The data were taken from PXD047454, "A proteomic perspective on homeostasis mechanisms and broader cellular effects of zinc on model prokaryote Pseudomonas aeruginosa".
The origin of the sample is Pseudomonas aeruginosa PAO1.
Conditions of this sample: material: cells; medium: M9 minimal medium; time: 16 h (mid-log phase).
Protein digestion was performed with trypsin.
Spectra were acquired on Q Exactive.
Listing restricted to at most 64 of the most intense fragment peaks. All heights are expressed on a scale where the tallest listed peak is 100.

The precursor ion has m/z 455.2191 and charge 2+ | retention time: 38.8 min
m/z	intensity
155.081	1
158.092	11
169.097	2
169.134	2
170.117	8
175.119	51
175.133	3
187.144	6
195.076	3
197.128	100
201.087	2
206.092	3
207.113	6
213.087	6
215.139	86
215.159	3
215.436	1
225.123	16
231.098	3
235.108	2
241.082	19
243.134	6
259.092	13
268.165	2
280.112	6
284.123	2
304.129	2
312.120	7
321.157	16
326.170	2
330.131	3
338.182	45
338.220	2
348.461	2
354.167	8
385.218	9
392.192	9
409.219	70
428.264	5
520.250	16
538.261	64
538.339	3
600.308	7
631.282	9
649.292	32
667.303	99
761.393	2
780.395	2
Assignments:
mz,ion
175.12,y1 +R
338.18,y2 +Y
409.22,y3 +A
538.26,y4 +E
667.30,y5 +E
780.40,y6 +I
243.13,b2 +EI
158.09,y1-17
321.16,y2-17
392.19,y3-17
520.25,y4-18
649.29,y5-18
225.12,b2-18
354.17,b3-18
215.14,a2
201.09,int(EA)
207.11,int(AY-28)
231.10,int(EE-28)
235.11,int(AY)
241.08,int(EE-18)
259.09,int(EE)
312.12,int(EEA-18)
330.13,int(EEA)
Peptide candidates:
1) EIEEAYR: 0.99
Elemental formula: C39H60N10O15
Precursor error: -0.3 ppm
Cleavages seen: 6 of 6
Protein match: Isoleucine--tRNA ligase (ileS, Q9HVM4)
Location: 704-710
Measured neutral mass: 908.424 Da
Order not shown by the fragments: none